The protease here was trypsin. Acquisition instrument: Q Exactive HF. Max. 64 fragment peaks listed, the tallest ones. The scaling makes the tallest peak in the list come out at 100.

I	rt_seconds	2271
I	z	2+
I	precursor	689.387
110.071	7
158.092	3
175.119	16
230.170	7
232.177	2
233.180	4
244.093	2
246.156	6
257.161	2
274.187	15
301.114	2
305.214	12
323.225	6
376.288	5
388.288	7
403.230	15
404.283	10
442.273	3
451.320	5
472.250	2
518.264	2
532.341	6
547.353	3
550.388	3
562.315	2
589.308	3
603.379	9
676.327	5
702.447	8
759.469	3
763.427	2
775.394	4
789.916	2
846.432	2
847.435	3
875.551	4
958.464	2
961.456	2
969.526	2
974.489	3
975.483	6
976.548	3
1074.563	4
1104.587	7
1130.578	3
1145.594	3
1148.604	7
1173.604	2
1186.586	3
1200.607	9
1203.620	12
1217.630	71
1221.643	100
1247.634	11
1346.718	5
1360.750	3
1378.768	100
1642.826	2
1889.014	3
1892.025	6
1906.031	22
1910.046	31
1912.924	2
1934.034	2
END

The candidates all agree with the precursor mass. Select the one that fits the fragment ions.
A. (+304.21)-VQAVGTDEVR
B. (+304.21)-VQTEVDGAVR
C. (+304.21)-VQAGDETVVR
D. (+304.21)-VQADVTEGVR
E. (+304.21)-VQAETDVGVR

Answer: A
Tally of matched b and y ions: 13 for A, 7 for B, 9 for C, 9 for D and 9 for E.

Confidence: near certain
Annotated peaks:
158.092	y1-NH3
175.119	y1
257.161	y2-NH3
274.187	y2
305.214	whole tag
376.288	a1
403.230	y3
404.283	b1
532.341	b2
603.379	b3
676.327	y6
702.447	b4
759.469	b5
775.394	y7
846.432	y8
974.489	y9
1104.587	b8